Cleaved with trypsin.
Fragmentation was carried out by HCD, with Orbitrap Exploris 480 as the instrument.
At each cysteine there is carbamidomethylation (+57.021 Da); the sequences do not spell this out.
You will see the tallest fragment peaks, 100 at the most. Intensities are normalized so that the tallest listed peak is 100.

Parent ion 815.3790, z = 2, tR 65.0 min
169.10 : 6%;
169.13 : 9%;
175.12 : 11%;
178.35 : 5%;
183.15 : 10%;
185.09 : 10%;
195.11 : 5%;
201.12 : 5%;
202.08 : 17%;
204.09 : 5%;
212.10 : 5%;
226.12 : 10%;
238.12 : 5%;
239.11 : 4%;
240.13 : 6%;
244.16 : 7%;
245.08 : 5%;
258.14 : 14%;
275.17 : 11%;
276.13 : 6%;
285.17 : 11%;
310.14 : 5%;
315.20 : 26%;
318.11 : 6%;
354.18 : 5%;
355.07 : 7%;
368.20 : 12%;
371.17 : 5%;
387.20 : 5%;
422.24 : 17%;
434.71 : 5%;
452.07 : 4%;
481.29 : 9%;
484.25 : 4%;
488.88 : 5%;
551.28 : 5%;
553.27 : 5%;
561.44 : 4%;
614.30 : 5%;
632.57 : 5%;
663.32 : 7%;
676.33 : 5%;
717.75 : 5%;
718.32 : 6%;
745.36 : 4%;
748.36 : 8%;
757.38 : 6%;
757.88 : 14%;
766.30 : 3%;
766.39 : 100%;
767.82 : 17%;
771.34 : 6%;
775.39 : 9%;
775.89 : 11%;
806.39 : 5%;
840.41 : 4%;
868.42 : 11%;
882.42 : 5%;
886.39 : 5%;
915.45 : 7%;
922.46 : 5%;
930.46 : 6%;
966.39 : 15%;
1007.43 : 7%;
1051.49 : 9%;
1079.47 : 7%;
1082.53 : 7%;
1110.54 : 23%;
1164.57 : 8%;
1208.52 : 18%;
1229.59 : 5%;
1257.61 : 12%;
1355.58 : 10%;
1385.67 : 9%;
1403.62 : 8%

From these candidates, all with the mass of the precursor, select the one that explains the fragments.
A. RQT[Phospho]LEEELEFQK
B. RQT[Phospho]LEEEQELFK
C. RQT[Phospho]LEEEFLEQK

A, namely RQT[Phospho]LEEELEFQK.

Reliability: 0.99
Interpreted peaks: parent-H3PO4^2 = 766.39, b9-H3PO4 = 1110.54, b9 = 1208.52, y3 = 422.24, b7 = 966.39, y2-NH3 = 258.14, b10-H3PO4 = 1257.61, b3-H3PO4 = 368.20, b7-H3PO4 = 868.42, y2 = 275.17, b2 = 285.17, b10 = 1355.58, b4-H3PO4 = 481.29, b11-H3PO4 = 1385.67, y8 = 1051.49, y6-H2O = 775.39, y9 = 1164.57, b8 = 1079.47, int. FQ = 276.13, parent-H2O^2 = 806.39, b7-H3PO4^2 = 434.71, y7 = 922.46, y4 = 551.28